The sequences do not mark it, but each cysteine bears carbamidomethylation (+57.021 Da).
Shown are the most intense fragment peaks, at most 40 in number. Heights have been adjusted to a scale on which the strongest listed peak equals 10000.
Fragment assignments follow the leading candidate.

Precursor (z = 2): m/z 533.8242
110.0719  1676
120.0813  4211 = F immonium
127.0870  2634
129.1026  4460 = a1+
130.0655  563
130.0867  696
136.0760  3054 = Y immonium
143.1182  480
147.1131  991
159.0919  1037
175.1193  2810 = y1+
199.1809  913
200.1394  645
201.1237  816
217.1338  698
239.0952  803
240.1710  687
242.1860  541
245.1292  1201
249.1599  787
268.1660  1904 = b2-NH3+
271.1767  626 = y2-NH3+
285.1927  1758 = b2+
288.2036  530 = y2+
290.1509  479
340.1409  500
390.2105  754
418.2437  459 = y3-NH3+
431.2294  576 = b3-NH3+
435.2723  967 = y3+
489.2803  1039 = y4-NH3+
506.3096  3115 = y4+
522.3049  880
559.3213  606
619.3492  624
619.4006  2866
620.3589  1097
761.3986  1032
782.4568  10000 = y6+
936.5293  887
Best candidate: (+43.01)-LKYLAFLR
Reliability: 99%
Elemental formula: C52H83N13O11; Bond coverage: 5 of 7; Protein: Large ribosomal subunit protein uL13 (RPL13A, P40429); Position in protein: 52-59; Neutral mass: 1065.634 Da

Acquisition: The sample under study is from Homo sapiens. The sample: material: bladder tissue; method: LC-MS/MS, Q Exactive HF. Proteolysis: trypsin. Fragmentation | HCD.